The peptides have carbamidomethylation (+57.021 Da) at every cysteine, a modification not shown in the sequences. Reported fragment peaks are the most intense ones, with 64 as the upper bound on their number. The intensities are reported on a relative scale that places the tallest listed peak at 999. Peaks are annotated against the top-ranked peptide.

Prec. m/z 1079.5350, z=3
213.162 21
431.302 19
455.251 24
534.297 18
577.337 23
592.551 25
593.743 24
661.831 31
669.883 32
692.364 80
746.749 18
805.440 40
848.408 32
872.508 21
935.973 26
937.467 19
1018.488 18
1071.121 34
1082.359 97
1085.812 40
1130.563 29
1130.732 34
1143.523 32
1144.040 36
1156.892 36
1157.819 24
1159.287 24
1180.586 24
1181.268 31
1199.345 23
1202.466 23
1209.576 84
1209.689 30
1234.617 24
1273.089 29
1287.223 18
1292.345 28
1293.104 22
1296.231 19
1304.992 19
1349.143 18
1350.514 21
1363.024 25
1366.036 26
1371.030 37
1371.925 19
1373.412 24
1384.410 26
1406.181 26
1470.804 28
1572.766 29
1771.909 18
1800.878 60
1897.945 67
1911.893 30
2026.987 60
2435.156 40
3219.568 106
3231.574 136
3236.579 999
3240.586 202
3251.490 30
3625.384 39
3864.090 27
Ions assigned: 577.34: y5+ | 692.36: y6+ +D | 805.44: y7+ +L | 848.41: y14++ | 1911.89: y16+ +SE | 1897.95: b16+ | 2026.99: b17+ +E | 3236.58: p+
Possible sequences:
1) LAHHLVSLYYQSEEQVEEEFLDM(ox)AVLK (90%)
Mods: oxidation on M23 | Elemental formula: C146H222N34O47S | Precursor error: +2.6 ppm | Cleavages seen: 7 of 26 | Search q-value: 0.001 | From protein: DNA replication licensing factor MCM4 (Mcm4, P49717) | Organism: Mus musculus

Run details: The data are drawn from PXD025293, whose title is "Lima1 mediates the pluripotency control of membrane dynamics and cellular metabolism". The sample was taken from Mus musculus. The sample: treatment: proximity-dependent biotinylation of Lima1 interactors; extract: anti-biotin antibody enrichment of biotinylated peptides. The peptides result from digestion with trypsin. What were the spectra measured on? timsTOF Pro. These are deconvoluted peaks, so an ion of higher charge, the precursor included, can appear at its 1+ m/z.